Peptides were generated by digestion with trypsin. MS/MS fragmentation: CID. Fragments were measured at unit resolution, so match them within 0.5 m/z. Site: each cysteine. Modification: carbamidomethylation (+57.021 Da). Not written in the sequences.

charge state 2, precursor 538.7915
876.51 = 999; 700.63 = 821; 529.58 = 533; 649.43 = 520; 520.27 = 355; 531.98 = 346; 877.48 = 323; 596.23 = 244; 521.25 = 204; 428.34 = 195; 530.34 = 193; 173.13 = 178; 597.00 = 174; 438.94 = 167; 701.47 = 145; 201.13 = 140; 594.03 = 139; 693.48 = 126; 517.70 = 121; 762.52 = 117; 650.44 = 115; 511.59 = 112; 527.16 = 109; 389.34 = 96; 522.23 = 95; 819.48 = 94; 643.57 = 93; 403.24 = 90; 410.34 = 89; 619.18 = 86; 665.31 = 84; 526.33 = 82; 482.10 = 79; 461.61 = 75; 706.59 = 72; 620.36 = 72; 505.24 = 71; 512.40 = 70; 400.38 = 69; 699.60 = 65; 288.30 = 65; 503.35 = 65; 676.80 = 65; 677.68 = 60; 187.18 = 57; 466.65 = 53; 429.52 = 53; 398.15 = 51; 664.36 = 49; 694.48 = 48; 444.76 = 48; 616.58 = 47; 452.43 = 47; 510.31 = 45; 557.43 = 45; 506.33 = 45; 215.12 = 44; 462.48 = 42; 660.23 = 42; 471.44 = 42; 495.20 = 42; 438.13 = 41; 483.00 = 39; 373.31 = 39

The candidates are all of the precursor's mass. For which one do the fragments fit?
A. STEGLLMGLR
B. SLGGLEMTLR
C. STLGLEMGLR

Option B: SLGGLEMTLR.

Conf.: 0.99
Ions assigned: 288.30 y2, 389.34 y3, 520.27 y4, 649.43 y5, 762.52 y6, 819.48 y7, 876.51 y8, 438.94 y8 2+, 201.13 b2, 428.34 b5, 557.43 b6, 503.35 y4-NH3, 173.13 a2, 400.38 a5, 410.34 b5-H2O or y7 2+, 529.58 precursor-H2O 2+, 429.52 b5 isotope, 650.44 y5 isotope, 877.48 y8 isotope